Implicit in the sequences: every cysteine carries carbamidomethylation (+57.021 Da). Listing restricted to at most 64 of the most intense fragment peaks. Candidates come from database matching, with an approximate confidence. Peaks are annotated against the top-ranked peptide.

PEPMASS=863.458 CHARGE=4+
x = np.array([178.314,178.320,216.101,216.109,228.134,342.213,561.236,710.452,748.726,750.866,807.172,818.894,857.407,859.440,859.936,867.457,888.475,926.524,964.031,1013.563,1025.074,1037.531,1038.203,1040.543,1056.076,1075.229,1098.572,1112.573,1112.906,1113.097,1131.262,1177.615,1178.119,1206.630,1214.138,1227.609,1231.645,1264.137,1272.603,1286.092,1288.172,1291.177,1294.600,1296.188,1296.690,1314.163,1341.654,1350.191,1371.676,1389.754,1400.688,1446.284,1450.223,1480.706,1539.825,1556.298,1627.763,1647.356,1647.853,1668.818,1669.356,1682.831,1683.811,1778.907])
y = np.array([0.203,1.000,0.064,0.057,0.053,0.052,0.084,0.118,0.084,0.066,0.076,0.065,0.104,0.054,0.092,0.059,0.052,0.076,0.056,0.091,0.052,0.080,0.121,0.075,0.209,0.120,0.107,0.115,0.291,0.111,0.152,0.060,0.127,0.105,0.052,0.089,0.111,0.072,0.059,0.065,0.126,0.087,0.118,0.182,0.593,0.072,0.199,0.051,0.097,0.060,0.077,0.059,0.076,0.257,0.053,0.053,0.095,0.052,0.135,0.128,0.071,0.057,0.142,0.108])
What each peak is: 216.101 y4-NH3 2+ | 228.134 b2 | 342.213 c3 | 561.236 z5 | 888.475 y8 | 964.031 y18 2+ | 1013.563 y19 2+ | 1037.531 z30 3+ | 1056.076 z20 2+ | 1075.229 y31 3+ | 1098.572 c32 3+ | 1112.573 c11 | 1113.097 z21 2+ | 1227.609 c12 | 1341.654 c13 | 1389.754 c27 2+ | 1446.284 c28 2+ | 1539.825 y15-NH3 | 1647.356 c32 2+ | 1647.853 c32 2+ iso1
Possible sequences: {"VQPLVLGDTDGDNTVIKEGLVAGDRVVLEGTDR": "good, 90%"}
Monoisotopic mass: 3449.8002 Da | Intensity explained: 24% | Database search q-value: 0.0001

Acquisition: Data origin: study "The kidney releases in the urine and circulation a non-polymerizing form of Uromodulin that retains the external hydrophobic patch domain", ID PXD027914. Sample details: organism: Homo sapiens; method: Orbitrap Fusion Lumos, trypsin digest, EThcD. Proteins were digested with trypsin. Fragmentation by EThcD.